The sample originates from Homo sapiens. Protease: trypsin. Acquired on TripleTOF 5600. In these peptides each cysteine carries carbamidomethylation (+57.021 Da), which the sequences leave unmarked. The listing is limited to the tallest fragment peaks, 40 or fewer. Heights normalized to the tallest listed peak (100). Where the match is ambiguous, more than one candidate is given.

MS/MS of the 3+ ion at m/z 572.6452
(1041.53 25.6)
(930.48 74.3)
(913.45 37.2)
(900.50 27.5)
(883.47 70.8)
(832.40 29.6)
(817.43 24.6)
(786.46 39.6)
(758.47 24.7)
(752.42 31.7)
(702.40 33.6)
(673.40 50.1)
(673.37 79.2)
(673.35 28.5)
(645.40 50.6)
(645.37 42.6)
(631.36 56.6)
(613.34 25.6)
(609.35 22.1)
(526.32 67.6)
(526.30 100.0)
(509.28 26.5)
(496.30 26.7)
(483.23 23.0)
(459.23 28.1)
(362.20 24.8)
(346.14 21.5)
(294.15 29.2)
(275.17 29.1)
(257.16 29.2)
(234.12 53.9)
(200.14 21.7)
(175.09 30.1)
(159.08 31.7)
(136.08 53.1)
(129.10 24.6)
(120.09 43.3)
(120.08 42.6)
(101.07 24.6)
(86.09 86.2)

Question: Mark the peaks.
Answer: 275.17 [y2 +QK]; 631.36 [y5 +WGI]; 702.40 [y6 +A]; 930.48 [y8 +NN]; 526.30 [b5]; 673.37 [b6 +F]; 786.46 [b7 +L]; 900.50 [b8 +N]; 257.16 [y2-H2O]; 913.45 [y8-NH3]; 509.28 [b5-NH3]; 883.47 [b8-NH3]; 758.47 [a7]; 86.09 [imm(L/I)]; 101.07 [imm(Q)]

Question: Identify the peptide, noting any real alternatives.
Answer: RAAVQFLNNAWGIQK (very strong, 99%)

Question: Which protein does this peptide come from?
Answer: U3 small nucleolar RNA-associated protein NOL7 (NOL7, Q9UMY1), residues 223 to 237.

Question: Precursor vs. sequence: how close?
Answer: Referenced to the computed m/z of 572.6495, the error is -7.5 ppm.

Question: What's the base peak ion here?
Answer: The ion observed at m/z 526.30 is b5. It represents the first 5 residues (RAAVQ), charge 1+.

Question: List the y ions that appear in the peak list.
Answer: y2, y5, y6 and y8.